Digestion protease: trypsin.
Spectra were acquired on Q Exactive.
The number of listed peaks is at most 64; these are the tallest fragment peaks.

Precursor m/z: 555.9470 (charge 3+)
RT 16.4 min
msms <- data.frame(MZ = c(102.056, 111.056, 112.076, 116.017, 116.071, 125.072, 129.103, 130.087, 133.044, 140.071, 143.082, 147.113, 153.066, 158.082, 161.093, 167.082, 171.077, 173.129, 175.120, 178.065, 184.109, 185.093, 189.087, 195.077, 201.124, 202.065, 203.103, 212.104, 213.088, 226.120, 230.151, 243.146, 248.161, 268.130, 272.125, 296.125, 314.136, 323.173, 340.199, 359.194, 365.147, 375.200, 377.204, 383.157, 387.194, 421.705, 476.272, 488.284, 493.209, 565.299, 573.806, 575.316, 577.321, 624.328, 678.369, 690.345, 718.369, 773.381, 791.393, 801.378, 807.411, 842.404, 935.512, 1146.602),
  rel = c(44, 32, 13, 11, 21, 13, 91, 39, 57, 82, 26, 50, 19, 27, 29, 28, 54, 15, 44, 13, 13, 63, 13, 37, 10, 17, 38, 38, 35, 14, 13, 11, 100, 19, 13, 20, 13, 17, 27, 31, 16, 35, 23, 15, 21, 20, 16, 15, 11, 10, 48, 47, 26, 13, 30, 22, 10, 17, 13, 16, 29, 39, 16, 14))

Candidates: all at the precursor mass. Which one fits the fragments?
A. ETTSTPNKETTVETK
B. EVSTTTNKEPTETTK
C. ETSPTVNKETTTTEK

ETTSTPNKETTVETK, candidate A. The matched b and y ions number 12 for A, 2 for B and 3 for C.

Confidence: 99%
Ions assigned:
m/z 248.16: y2
m/z 129.10: y1-H2O
m/z 147.11: y1
m/z 573.81: y10 2+
m/z 102.06: a1
m/z 130.09: y1-NH3
m/z 203.10: a2
m/z 213.09: b2-H2O
m/z 359.19: y3-H2O
m/z 678.37: y6
m/z 807.41: y7
m/z 340.20: int(PNK)
m/z 577.32: y5
m/z 377.20: y3
m/z 116.07: y2-NH3 2+
m/z 935.51: y8
m/z 476.27: y4
m/z 1146.60: y10
m/z 314.14: b3-H2O
m/z 230.15: y2-H2O
m/z 624.33: y11 2+
m/z 718.37: y13 2+